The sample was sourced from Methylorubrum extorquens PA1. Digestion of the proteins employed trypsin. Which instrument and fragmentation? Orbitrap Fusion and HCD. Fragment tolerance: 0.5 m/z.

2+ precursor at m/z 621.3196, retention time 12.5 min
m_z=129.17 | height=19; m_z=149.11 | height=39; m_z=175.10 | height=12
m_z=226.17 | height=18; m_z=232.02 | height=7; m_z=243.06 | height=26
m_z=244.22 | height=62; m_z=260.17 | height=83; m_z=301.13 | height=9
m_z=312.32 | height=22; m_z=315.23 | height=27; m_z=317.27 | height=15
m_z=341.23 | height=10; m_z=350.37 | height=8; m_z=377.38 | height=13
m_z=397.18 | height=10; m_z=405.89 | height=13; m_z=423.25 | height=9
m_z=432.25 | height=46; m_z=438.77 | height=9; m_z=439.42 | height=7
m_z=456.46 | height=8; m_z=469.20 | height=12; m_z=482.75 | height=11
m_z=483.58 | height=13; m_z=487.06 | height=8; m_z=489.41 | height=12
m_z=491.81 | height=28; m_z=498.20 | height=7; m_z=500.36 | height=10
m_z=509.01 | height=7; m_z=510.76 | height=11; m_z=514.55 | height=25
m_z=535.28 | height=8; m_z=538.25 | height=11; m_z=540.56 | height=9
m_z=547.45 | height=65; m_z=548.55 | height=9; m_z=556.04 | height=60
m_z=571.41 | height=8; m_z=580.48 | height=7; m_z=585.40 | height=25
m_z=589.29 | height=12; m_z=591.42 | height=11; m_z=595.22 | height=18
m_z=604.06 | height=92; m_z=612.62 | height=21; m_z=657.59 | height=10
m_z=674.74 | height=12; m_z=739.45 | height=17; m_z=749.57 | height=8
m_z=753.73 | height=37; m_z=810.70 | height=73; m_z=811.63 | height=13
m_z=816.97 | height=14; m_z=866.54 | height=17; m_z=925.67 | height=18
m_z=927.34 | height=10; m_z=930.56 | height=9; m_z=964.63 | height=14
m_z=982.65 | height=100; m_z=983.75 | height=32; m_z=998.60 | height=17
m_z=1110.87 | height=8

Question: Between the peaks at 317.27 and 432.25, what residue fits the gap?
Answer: Gap: 114.98 | Match: aspartate (D) | Residue mass: 115.03

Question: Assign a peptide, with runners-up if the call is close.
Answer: MQGDGPAAAKAPK
P(correct): 0.99

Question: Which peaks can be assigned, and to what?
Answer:
982.65  y11
260.17  b2
810.70  y9
244.22  y2
556.04  y12^2
432.25  b4
753.73  y8
983.75  y11 13C
315.23  y3
243.06  b2-NH3
585.40  y6
514.55  y5
612.62  parent-H2O^2
129.17  y1-H2O
925.67  y10
226.17  y2-H2O
998.60  b11
317.27  b3
964.63  y11-H2O
405.89  y9^2
811.63  y9 13C
377.38  y8^2
489.41  b5
1110.87  y12
232.02  a2

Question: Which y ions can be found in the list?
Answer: y2, y3, y5, y6, y8, y9, y10, y11 and y12.

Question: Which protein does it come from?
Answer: Putative ATP-independent RNA helicase, DEAD/DEAH-box family protein (TK0001_0872, A0A2N9AJF3), residues 538 to 550 (shared; other genes: 1).